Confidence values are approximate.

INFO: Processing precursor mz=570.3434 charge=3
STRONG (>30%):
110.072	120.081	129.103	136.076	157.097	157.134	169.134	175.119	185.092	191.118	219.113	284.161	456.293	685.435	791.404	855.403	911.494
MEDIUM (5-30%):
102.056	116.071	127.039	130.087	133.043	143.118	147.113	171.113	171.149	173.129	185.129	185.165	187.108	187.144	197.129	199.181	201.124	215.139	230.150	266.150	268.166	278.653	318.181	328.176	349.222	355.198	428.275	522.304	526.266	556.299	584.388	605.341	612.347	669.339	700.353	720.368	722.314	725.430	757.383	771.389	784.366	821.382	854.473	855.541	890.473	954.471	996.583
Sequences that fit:
1. ILRDNIEGITKPAIR [almost certain, 99%]
PTMs: none | Molecular formula: C75H133N23O22 | Calculated monoisotopic mass: 1707.9996 Da | Matched intensity: 22% | Cleavages seen: 8 of 14 | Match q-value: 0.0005 | Residues whose order the peaks leave open: I1-N5, P12-I14
Assignments:
175.119  y1
456.293  y4
584.388  y5
685.435  y6
855.541  y8
428.275  y8(2+)
612.347  b5
725.430  b6
854.473  b7
911.494  b8
199.181  a2
102.056  Imm-E

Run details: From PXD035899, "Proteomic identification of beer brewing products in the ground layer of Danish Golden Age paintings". Experimental condition: material: painting ground layer (canvas). The protease here was trypsin. Instrument used: Q Exactive HF. Fragmentation used: HCD.